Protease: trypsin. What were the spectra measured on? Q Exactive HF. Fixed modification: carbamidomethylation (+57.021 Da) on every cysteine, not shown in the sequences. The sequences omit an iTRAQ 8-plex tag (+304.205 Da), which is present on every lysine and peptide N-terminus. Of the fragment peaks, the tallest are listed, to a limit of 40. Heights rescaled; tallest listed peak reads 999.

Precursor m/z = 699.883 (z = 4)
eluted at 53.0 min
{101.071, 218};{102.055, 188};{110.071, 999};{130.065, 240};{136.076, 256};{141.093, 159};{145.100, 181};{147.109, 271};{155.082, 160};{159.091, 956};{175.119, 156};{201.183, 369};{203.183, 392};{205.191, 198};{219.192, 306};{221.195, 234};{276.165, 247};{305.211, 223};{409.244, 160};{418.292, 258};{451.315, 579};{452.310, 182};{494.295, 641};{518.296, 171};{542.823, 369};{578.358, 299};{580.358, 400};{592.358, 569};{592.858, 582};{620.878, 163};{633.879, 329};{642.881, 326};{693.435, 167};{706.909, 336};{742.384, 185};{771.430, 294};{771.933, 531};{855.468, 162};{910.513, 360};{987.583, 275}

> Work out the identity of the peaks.
Imm-W at 159.091 | b6 2+ at 494.295 | b8 2+ 13C at 592.858 | y1 at 451.315 | b8 2+ at 592.358 | b11 2+ 13C at 771.933 | y2 at 580.358 | b7 2+ at 542.823 | b10 2+ at 706.909 | b9-H2O 2+ at 633.879 | b9 2+ at 642.881 | b11 2+ at 771.430 | b6 at 987.583 | intact tag at 305.211 | Imm-Q at 101.071 | Imm-E at 102.055 | y3 at 693.435 | GP internal at 155.082 | b4 2+ at 409.244

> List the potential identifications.
VREQLGPVTQEFWDNLEK (very strong)

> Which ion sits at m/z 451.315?
You are looking at y1 at m/z 451.315, which corresponds to the last residue (K), charge 1+.